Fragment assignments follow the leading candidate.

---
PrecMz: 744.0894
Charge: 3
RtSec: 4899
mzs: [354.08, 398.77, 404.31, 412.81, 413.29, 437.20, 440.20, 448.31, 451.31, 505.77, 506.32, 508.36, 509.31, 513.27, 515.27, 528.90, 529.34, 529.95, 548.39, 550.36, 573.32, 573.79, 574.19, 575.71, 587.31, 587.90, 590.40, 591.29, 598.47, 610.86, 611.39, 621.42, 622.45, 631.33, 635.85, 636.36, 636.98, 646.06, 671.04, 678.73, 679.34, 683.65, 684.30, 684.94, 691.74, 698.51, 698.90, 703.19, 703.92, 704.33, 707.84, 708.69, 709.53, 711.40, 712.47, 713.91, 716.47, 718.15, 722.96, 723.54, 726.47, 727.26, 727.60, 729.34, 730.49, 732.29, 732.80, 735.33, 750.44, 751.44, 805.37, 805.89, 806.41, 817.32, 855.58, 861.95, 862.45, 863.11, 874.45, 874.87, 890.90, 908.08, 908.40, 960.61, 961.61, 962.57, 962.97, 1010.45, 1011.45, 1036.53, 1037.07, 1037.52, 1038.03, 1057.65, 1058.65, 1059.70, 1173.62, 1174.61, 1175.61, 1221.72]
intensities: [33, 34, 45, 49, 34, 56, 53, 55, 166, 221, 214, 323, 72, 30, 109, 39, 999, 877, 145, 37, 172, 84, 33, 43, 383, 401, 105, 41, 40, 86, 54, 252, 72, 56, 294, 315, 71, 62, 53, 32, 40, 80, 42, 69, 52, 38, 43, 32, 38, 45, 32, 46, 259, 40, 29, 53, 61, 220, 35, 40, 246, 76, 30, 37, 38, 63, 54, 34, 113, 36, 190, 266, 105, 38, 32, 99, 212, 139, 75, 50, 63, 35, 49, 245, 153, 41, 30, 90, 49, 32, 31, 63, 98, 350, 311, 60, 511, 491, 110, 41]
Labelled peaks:
  451.31 y1
  508.36 y2
  621.42 y3
  750.44 y4
  960.61 y6
  1057.65 y7
  529.34 y7^2+
  610.86 y8^2+
  703.92 y10^2+
  515.27 y11^3+
  404.31 b1
  590.40 b2
  1010.45 b6
  505.77 b6^2+
  1173.62 b7
  587.31 b7^2+
  635.85 b8^2+
  805.89 b11^2+
  862.45 b12^2+
  509.31 y2 iso1
  591.29 b2 iso1
  622.45 y3 iso1
  751.44 y4 iso1
  961.61 y6 iso1
  1011.45 b6 iso1
Peptide call: (tmtpro)-VWPHADYPPIEIGK(tmtpro) [99%]
Molecular formula: C94[13C]14H162N20[15N]4O26; Calculated mass: 2229.2443 Da; Cleavages seen: 11 of 13; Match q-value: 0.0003; From protein: Catalase (KY5_5332, A0A291QEX1); Position in protein: 287-300; Protein's organism: Streptomyces formicae

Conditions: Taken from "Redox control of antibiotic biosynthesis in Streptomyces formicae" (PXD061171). The sample originates from Streptomyces formicae. The digesting enzyme was trypsin. How were the spectra acquired? On Orbitrap Eclipse, using CID. Fragment tolerance: 0.5 m/z.